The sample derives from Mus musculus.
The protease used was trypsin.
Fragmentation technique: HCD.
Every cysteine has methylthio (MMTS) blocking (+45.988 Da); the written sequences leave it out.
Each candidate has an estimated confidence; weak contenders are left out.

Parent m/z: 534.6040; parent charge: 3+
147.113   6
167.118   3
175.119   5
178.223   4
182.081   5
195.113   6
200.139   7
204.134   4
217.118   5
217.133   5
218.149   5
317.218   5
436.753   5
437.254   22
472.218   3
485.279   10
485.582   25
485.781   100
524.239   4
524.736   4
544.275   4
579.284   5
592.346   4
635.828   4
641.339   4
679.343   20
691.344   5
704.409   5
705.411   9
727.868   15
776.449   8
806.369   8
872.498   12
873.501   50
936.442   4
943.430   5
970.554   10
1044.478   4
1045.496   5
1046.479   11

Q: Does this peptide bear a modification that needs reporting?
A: Yes, the peptide is modified: deamidation on N8.

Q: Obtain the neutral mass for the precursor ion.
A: By the relation M = (m/z − 1.00728) × 3, M is 1600.790 Da.

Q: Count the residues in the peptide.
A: The peptide has 14 residues.

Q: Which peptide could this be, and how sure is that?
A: FPSLLTHN(+0.98)ENMVAK (0.95)

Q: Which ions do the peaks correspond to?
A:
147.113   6 [y1]
167.118   3 [n/a]
175.119   5 [n/a]
178.223   4 [n/a]
182.081   5 [n/a]
195.113   6 [n/a]
200.139   7 [y2-H2O]
204.134   4 [n/a]
217.118   5 [n/a]
217.133   5 [a2]
218.149   5 [y2]
317.218   5 [y3]
436.753   5 [n/a]
437.254   22 [n/a]
472.218   3 [y8++]
485.279   10 [n/a]
485.582   25 [y13+++]
485.781   100 [n/a]
524.239   4 [n/a]
524.736   4 [n/a]
544.275   4 [n/a]
579.284   5 [y10++]
592.346   4 [n/a]
635.828   4 [y11++]
641.339   4 [n/a]
679.343   20 [y12++]
691.344   5 [y6]
704.409   5 [n/a]
705.411   9 [n/a]
727.868   15 [y13++]
776.449   8 [n/a]
806.369   8 [y7]
872.498   12 [n/a]
873.501   50 [n/a]
936.442   4 [n/a]
943.430   5 [y8]
970.554   10 [n/a]
1044.478   4 [y9]
1045.496   5 [n/a]
1046.479   11 [n/a]